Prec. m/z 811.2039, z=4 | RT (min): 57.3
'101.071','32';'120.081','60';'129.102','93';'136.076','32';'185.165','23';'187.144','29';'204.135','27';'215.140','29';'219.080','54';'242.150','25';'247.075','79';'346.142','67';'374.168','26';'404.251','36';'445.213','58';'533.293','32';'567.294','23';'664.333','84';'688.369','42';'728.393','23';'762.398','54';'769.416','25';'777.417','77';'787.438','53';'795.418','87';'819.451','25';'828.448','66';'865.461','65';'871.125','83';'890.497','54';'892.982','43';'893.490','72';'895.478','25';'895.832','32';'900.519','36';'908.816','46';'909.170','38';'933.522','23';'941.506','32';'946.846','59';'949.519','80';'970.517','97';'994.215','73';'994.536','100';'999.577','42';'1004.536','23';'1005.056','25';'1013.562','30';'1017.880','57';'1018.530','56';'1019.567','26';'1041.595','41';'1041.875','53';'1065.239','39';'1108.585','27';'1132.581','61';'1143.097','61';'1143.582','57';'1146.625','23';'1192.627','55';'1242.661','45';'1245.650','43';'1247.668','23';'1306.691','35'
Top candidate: DMVVLPYKDALVLFSKYLQQLIMESLGK
Match confidence: probable
Calculated monoisotopic mass: 3240.7542 Da | Cleavages seen: 15 of 27 | Protein: Glucose-6-phosphate isomerase (pgi, B2UNS2) | Organism: Akkermansia muciniphila | Precursor neutral mass: 3240.786 Da
Peak annotations:
y1-H2O+: 129.102
y6+: 664.333
y16++: 949.519
b2+: 247.075
y7+: 777.417
y15++ isotope: 893.490
b3+: 346.142
b10+: 1132.581
imm F: 120.081
b24+++: 946.846
b4+: 445.213
a2+: 219.080
y8+: 890.497
y11-NH3+: 1242.661
b11+: 1245.650
y15++: 892.982
int(PYKDAL): 688.369
y4+: 404.251
imm Q: 101.071
imm Y: 136.076
y5+: 533.293
b26+++: 1013.562
y2+: 204.135
y14++: 819.451
y10+: 1146.625

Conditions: The sample originates from Akkermansia muciniphila ATCC BAA-835. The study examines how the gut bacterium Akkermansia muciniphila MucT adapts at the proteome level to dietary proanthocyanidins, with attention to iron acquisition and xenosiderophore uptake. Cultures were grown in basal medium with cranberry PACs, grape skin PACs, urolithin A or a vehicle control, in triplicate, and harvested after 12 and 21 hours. Experimental condition: strain: MucT (ATCC BAA-835); material: cells; medium: basal medium; treatment: vehicle control; time: 21 h. The protease here was trypsin. Data were collected with HCD fragmentation on Orbitrap Exploris 480.